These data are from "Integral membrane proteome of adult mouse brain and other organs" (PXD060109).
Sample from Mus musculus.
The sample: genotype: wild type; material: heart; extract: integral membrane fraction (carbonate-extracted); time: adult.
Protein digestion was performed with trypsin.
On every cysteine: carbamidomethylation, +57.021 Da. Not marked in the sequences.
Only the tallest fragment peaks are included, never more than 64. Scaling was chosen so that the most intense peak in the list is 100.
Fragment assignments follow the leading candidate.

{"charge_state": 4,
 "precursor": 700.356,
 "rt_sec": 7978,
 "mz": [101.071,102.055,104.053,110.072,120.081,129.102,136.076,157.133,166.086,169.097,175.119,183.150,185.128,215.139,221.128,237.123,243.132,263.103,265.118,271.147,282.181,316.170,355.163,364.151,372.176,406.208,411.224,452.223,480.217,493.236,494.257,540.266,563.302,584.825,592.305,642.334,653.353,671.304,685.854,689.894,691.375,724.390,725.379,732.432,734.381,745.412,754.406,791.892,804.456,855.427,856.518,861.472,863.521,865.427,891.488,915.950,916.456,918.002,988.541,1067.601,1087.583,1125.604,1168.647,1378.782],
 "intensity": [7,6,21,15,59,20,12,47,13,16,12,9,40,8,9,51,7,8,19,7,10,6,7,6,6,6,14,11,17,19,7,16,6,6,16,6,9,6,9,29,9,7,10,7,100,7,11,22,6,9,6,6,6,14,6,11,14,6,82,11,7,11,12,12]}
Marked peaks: 175.12 (y_1), 406.21 (y_4), 493.24 (y_5), 592.31 (y_6), 691.38 (y_7), 804.46 (y_8), 891.49 (y_9), 988.54 (y_10), 1125.60 (y_11), 563.30 (y_11 2+), 642.33 (y_13 2+), 685.85 (y_14 2+), 734.38 (y_15 2+), 791.89 (y_16 2+), 865.43 (y_17 2+), 915.95 (y_18 2+), 185.13 (b_2), 316.17 (b_3), 855.43 (b_8), 725.38 (y_15-H2O 2+), 157.13 (a_2), 169.10 (PA internal), 215.14 (LT internal), 243.13 (LE internal), 263.10 (FD internal), 282.18 (PAL internal), 364.15 (TFD internal), 372.18 (LEE internal), 411.22 (PALE internal), 480.22 (PSSAH internal), 540.27 (PALEE internal), 653.35 (PALEEL internal), 102.06 (imm E), 104.05 (imm M), 110.07 (imm H), 120.08 (imm F), 916.46 (y_18 2+ isotope)
Assignment: ALMPALEELTFDPSSAHPSLVVSSSGR
Assignment confidence: high
PTMs: none; Chemical formula: C122H196N32O41S; Calculated monoisotopic mass: 2797.3956 Da; Matched intensity: 69%; Bonds covered: 18 of 26; Source protein: Tripartite motif-containing protein 72 (Trim72, Q1XH17); Residues: 283-309; Taxon: Mus musculus; Precursor neutral mass: 2797.395 Da; Stretches of unproven order: A1-L2, P4-E8, S15-A16, S24-G26